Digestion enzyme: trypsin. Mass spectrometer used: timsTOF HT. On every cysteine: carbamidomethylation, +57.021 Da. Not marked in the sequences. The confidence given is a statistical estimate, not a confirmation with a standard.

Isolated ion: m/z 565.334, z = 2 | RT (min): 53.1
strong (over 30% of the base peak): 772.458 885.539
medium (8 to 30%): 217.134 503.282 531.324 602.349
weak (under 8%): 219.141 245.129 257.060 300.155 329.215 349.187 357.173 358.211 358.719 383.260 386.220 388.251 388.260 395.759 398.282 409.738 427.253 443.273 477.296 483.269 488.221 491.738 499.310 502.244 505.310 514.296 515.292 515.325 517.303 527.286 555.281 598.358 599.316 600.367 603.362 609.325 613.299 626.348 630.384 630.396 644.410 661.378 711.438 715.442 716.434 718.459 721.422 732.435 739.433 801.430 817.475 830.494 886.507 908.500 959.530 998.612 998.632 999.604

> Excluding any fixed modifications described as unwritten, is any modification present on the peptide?
No, none to report.

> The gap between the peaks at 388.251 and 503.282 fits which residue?
Peak-to-peak difference 115.031; matches aspartate (D), residue mass 115.027.

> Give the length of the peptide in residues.
10 amino acid residues.

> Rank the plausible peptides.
{"MILGLVDQLK": "99%"}

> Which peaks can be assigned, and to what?
| m/z | ion |
|---|---|
| 885.539 | y8 |
| 772.458 | y7 |
| 602.349 | y5 |
| 503.282 | y4 |
| 217.134 | a2 |
| 715.442 | y6 |
| 245.129 | b2 |
| 998.632 | y9 |
| 388.251 | y3 |
| 443.273 | y8^2 |
| 358.211 | b3 |

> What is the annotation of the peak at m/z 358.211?
m/z 358.211 represents b3, namely the first 3 residues (MIL), charge 1+.

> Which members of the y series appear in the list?
y3, y4, y5, y6, y7, y8 and y9.

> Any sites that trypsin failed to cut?
None were missed.

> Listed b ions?
b2 and b3.